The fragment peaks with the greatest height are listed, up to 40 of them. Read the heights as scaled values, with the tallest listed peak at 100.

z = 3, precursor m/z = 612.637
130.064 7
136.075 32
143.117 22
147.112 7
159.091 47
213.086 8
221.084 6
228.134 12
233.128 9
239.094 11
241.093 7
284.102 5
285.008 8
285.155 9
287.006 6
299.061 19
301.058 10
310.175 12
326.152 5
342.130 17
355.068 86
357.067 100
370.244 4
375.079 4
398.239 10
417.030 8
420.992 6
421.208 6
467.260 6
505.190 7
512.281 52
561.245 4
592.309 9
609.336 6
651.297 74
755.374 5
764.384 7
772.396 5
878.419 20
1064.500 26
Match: (cam)-LGGLNPYWNIPDEYK
Confidence: 75%
Observed mass: 1834.889 Da
Assignments: 147.11 [y1], 310.18 [y2], 651.30 [y5], 326.15 [y5²⁺], 764.38 [y6], 878.42 [y7], 1064.50 [y8], 228.13 [b2], 285.16 [b3], 398.24 [b4], 512.28 [b5], 609.34 [b6], 772.40 [b7], 421.21 [y3-H2O], 592.31 [b6-NH3], 755.37 [b7-NH3], 143.12 [a1], 370.24 [a4], 213.09 [internal-PD], 342.13 [internal-PDE], 505.19 [internal-PDEY], 561.25 [internal-NPYW], 136.08 [Imm-Y], 159.09 [Imm-W]

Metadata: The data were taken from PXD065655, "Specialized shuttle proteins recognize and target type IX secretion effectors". The specimen is from Flavobacterium johnsoniae. Recorded for this sample: strain: CJ1827 (streptomycin-resistant derivative of ATCC 17061); material: cell lysate; medium: Casitone Yeast Extract (CYE); extract: anti-GFP co-immunoprecipitation after DSSO cross-linking. enzyme=trypsin. For these measurements the instrument was Q Exactive Plus. Charge deconvolution was applied to those fragments whose charge was readable.